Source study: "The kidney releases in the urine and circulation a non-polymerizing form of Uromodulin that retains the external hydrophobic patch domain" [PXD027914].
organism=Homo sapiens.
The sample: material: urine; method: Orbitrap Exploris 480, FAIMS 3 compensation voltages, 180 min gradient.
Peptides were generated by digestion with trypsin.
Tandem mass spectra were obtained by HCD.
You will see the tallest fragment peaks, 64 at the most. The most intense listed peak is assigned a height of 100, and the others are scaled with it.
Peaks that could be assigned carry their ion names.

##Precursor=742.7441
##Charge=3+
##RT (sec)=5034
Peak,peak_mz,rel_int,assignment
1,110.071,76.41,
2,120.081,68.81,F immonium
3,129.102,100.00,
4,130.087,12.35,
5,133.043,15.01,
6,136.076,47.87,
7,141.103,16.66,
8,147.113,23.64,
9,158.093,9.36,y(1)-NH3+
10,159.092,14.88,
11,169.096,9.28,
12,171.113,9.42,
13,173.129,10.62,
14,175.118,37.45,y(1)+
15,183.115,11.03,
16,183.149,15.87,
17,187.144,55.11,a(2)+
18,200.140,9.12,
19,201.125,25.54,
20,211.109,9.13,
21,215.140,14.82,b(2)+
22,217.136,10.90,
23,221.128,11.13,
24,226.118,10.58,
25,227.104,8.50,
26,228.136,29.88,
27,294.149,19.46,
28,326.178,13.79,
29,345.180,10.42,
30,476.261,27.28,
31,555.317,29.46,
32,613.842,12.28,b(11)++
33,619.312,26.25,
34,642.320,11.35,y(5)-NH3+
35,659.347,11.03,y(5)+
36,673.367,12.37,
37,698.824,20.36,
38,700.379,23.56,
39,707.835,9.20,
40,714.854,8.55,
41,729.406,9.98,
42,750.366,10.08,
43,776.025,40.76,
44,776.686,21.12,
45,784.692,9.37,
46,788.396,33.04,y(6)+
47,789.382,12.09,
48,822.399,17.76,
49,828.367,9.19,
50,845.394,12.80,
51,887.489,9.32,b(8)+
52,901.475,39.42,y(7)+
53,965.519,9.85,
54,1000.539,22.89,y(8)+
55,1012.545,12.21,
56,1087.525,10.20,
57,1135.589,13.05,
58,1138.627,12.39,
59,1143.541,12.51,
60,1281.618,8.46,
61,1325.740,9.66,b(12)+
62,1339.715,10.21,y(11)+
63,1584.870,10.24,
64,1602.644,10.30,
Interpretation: TLKDGKPFPELVLEQQLDR (90%)
Mods: none
Monoisotopic mass: 2225.2056 Da
Error: +2.2 ppm
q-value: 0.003
Source protein: Protocadherin gamma-C5 (PCDHGC5, Q9Y5F6)
Location: 184-202
Organism: Homo sapiens
Neutral mass: 2225.210 Da